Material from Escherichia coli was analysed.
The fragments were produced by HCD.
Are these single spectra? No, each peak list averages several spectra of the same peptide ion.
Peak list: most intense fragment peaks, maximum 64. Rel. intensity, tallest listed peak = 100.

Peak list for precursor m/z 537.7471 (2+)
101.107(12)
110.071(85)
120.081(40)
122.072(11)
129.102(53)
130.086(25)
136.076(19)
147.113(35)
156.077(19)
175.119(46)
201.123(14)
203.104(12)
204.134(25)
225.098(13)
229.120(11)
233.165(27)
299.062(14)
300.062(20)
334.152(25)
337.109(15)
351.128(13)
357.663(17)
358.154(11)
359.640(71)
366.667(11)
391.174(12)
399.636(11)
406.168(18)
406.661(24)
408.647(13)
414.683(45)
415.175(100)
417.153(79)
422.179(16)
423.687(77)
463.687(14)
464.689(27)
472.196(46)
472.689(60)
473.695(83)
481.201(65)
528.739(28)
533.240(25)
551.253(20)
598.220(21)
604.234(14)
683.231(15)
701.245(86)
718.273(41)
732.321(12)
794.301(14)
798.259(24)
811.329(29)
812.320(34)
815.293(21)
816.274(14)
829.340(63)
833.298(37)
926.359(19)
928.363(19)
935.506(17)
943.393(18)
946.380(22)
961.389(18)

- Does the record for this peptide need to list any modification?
  Yes, the peptide has a potassium ion in place of a proton on E5.

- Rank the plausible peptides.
  #1 IDNYEVVGK and a potassium ion in place of a proton (+37.956 Da), position not fixed by the fragments [99%]

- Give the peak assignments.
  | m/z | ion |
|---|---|
| 147.113 | y1+ |
| 204.134 | y2+ |
| 732.321 | y6+ |
| 366.667 | y6++ |
| 423.687 | y7++ |
| 961.389 | y8+ |
| 481.201 | y8++ |
| 229.120 | b2+ |
| 928.363 | b8+ |
| 129.102 | y1-H2O+ |
| 130.086 | y1-NH3+ |
| 551.253 | y5-H2O+ |
| 357.663 | y6-H2O++ |
| 358.154 | y6-NH3++ |
| 829.340 | y7-NH3+ |
| 414.683 | y7-H2O++ |
| 415.175 | y7-NH3++ |
| 943.393 | y8-H2O+ |
| 472.196 | y8-H2O++ |
| 472.689 | y8-NH3++ |
| 201.123 | a2+ |
| 528.739 | precursor-H2O++ |
| 101.107 | imm. K |
| 136.076 | imm. Y |

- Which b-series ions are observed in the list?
  b2 and b8.